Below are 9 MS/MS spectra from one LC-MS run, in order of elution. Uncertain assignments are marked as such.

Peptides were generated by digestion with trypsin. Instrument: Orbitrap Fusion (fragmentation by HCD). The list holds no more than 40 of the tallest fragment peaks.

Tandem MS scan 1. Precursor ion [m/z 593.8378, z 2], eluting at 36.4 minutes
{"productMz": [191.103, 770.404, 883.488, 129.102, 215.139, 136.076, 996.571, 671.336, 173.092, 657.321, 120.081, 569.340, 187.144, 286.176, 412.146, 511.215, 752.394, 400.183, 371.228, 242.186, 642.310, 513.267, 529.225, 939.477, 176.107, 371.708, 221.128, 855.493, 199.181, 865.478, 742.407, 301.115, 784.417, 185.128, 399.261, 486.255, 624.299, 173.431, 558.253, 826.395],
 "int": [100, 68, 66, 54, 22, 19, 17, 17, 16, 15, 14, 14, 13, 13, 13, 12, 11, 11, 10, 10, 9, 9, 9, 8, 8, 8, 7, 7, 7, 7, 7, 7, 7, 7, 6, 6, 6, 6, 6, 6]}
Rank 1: IKEN(+0.98)GGAVLLTA
How sure: almost certain
Peaks accounted for: y(2) at 191.10, b(2) at 242.19, b(3) at 371.23, b(4) at 486.26, b(7) at 671.34, b(8) at 770.40, b(9) at 883.49, b(10) at 996.57, y(2)-H2O at 173.09, y(3)-H2O at 286.18, y(4)-H2O at 399.26, b(8)-H2O at 752.39, b(9)-H2O at 865.48, a(8) at 742.41, a(9) at 855.49, int. LT-CO at 187.14, int. LT at 215.14, int. N(+0.98)GGA at 301.12

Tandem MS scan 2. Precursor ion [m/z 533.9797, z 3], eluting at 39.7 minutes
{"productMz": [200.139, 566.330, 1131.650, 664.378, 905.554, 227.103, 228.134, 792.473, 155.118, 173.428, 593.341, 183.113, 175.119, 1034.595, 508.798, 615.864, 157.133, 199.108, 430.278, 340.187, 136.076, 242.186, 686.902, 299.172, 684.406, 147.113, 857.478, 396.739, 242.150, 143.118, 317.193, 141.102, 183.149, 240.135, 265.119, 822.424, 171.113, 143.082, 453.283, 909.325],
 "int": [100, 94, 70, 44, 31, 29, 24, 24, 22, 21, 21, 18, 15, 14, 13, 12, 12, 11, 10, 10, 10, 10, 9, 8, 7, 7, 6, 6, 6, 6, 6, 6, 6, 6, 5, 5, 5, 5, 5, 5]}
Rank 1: NIAAVPELKAYLAAR
How sure: more likely than not
Peaks accounted for: y(1) at 175.12, y(3) at 317.19, y(4) at 430.28, y(5) at 593.34, y(6) at 664.38, y(7) at 792.47, y(7) 2+ at 396.74, y(8) at 905.55, y(8) 2+ at 453.28, y(9) at 1034.60, y(10) at 1131.65, y(11) 2+ at 615.86, y(13) 2+ at 686.90, b(2) at 228.13, b(3) at 299.17, b(6) at 566.33, y(9)-H2O 2+ at 508.80, a(2) at 200.14, int. AA at 143.08, int. AV-CO at 143.12, int. AV at 171.11, int. PE-CO at 199.11, int. PE at 227.10, int. AAV at 242.15, int. LK at 242.19, int. PEL at 340.19, immonium Y at 136.08

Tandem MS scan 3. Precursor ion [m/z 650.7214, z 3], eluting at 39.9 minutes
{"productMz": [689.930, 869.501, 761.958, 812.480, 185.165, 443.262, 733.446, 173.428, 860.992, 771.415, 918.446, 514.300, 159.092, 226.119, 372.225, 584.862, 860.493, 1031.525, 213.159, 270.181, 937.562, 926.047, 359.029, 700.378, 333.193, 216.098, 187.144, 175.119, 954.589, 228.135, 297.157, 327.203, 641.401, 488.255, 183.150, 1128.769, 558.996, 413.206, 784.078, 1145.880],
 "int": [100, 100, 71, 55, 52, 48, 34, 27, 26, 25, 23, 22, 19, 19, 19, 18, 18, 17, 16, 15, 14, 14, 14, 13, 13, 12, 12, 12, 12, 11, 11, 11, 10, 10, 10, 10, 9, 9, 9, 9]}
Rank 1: VLNTGSPITIPVGRVTLGR
How sure: almost certain
Peaks accounted for: y(1) at 175.12, y(9) at 954.59, y(11) 2+ at 584.86, y(12) 2+ at 641.40, y(13) 2+ at 689.93, y(14) 2+ at 733.45, y(15) 2+ at 761.96, y(16) 2+ at 812.48, y(17) 2+ at 869.50, y(18) 2+ at 926.05, b(2) at 213.16, b(3) at 327.20, y(9)-NH3 at 937.56, y(17)-H2O 2+ at 860.49, y(17)-NH3 2+ at 860.99, a(2) at 185.17, int. NT at 216.10, int. LN at 228.14

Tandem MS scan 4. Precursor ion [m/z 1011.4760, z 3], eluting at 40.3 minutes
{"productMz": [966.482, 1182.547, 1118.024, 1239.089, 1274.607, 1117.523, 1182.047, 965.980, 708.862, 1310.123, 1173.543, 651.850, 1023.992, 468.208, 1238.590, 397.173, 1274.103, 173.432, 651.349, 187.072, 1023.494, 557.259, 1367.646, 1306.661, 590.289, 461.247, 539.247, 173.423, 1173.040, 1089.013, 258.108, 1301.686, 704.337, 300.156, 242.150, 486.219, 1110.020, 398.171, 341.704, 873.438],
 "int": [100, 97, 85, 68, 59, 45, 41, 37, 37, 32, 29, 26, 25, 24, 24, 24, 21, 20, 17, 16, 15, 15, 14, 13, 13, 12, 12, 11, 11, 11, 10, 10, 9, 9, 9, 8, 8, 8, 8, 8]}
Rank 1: DALDAAIEGMN(+0.98)GQTLDDRQITVNEAQSR
How sure: almost certain
Peaks accounted for: y(4) at 461.25, y(5) at 590.29, y(6) at 704.34, y(11) at 1301.69, y(11) 2+ at 651.35, y(12) 2+ at 708.86, y(15) 2+ at 873.44, y(17) 2+ at 965.98, y(18) 2+ at 1023.49, y(19) 2+ at 1089.01, y(20) 2+ at 1117.52, y(21) 2+ at 1182.05, y(22) 2+ at 1238.59, y(23) 2+ at 1274.10, b(2) at 187.07, b(3) at 300.16, b(5) at 486.22, b(6) at 557.26, y(21)-H2O 2+ at 1173.04, y(21)-NH3 2+ at 1173.54, b(4)-H2O at 397.17, b(5)-H2O at 468.21, b(6)-H2O at 539.25, int. QI at 242.15, int. DAA at 258.11, y(11) 2+ M+1 at 651.85, y(18) 2+ M+1 at 1023.99, y(20) 2+ M+1 at 1118.02, y(21) 2+ M+1 at 1182.55, y(22) 2+ M+1 at 1239.09, y(23) 2+ M+1 at 1274.61

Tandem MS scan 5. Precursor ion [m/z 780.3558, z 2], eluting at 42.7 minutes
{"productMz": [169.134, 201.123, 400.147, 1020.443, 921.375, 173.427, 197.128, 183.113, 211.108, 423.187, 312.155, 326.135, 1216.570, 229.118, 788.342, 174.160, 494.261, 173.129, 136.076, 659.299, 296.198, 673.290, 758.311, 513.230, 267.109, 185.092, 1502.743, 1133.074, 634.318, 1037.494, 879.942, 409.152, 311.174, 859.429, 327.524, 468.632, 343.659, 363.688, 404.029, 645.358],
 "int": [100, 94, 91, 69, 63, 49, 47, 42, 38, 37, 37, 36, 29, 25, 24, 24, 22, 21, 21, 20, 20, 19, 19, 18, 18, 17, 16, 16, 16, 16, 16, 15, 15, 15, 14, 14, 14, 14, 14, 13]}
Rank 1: EVDPVVYNMLHED
How sure: almost certain
Peaks accounted for: y(3) at 400.15, y(4) at 513.23, y(6) at 758.31, y(7) at 921.38, y(8) at 1020.44, y(10) at 1216.57, b(2) at 229.12, b(2)-H2O at 211.11, b(3)-H2O at 326.14, b(4)-H2O at 423.19, a(2) at 201.12, int. PV-CO at 169.13, int. PV at 197.13, int. HE at 267.11, int. PVV at 296.20, int. VDP at 312.16, int. YNM at 409.15, immonium Y at 136.08

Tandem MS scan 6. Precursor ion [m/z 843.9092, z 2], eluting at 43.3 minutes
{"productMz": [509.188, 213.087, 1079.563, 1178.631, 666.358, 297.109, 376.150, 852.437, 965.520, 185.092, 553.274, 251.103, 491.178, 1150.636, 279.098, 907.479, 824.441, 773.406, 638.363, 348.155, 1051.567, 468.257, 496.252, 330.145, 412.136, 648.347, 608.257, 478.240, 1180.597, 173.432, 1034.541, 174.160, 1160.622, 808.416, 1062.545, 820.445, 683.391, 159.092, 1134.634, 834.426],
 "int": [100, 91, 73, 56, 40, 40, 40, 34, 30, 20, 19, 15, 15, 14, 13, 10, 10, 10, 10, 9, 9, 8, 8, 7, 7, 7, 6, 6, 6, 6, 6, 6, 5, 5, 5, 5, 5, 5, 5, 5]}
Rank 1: TAVSHGLWLNVPDYD
How sure: almost certain
Peaks accounted for: y(2) at 297.11, y(3) at 412.14, y(4) at 509.19, y(5) at 608.26, b(5) at 496.25, b(6) at 553.27, b(7) at 666.36, b(8) at 852.44, b(9) at 965.52, b(10) at 1079.56, b(11) at 1178.63, y(2)-H2O at 279.10, y(4)-H2O at 491.18, b(5)-H2O at 478.24, b(7)-H2O at 648.35, b(8)-H2O at 834.43, b(10)-NH3 at 1062.55, b(11)-H2O at 1160.62, a(5) at 468.26, a(7) at 638.36, a(8) at 824.44, a(10) at 1051.57, a(11) at 1150.64, int. PD-CO at 185.09, int. PD at 213.09, int. PDY at 376.15, immonium W at 159.09

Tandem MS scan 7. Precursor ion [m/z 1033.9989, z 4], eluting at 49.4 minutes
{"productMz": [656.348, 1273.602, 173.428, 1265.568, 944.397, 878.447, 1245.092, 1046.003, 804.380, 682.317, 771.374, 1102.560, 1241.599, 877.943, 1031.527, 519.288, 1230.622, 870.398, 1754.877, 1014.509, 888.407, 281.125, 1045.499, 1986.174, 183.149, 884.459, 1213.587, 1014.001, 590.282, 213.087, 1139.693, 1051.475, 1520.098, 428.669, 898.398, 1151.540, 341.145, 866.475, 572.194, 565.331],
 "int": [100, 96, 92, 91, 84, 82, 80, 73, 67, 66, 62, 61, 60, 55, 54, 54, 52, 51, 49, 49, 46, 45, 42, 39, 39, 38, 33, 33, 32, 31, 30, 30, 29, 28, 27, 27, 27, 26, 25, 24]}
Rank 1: NPSYPDTLYVDPLIGPDTVSTMPDQALEAFIDHGTVSR selected as M+1
How sure: more likely than not
Other candidates: NPSYPDTLYVDPLIGPDTVSTMPDQ(+0.98)ALEAFIDHGTVSR, less likely
Peaks accounted for (top candidate): y(5) at 519.29, y(6) at 656.35, y(7) at 771.37, y(8) at 884.46, y(9) at 1031.53, y(10) at 1102.56, b(8) at 888.41, b(9) at 1051.48, b(11) at 1265.57, y(9)-NH3 at 1014.51, y(11)-H2O at 1213.59, b(3)-H2O at 281.13, b(8)-H2O at 870.40, int. PDQ at 341.15, int. PDTLY at 590.28

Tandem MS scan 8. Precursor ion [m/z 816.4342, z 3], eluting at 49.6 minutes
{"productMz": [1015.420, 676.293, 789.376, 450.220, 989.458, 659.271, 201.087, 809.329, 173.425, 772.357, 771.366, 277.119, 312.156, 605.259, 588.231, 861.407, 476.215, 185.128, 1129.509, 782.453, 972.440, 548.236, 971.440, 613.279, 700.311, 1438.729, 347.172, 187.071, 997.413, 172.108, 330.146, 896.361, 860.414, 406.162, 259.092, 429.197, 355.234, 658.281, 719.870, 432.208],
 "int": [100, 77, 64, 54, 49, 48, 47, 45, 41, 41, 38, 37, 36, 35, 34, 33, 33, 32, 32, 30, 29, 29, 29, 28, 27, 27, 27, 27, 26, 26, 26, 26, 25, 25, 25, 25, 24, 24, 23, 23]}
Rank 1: GQ(+0.98)NGIQLLLAAEQEAQHIVNTAK
How sure: less likely
Other candidates: GQN(+0.98)GIQLLLAAEQEAQHIVNTAK, less likely
Peaks accounted for (top candidate): y(7) at 782.45, y(13) at 1438.73, y(13) 2+ at 719.87, b(2) at 187.07

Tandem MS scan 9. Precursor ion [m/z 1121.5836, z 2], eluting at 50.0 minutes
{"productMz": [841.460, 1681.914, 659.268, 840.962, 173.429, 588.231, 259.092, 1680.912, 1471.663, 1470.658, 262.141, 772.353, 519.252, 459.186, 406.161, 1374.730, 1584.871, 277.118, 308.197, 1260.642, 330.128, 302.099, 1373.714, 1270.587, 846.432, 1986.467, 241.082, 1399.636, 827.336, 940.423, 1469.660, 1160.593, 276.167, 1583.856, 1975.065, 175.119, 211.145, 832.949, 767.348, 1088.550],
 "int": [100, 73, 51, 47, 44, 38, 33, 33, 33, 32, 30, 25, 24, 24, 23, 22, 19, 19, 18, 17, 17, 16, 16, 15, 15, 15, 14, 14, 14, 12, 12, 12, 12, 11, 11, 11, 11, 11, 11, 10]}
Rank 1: FEDGLPPILTALEVLDN(+0.98)QTR
How sure: more likely than not
Other candidates: FEDGLPPILTALEVLDNQ(+0.98)TR, less likely
Peaks accounted for (top candidate): y(1) at 175.12, y(2) at 276.17, y(4) at 519.25, y(7) at 846.43, y(9) at 1088.55, y(11) at 1260.64, y(12) at 1373.71, y(14) at 1583.86, y(15) at 1680.91, y(15) 2+ at 840.96, b(2) at 277.12, int. EDG at 302.10, int. LPP at 308.20, y(14) M+1 at 1584.87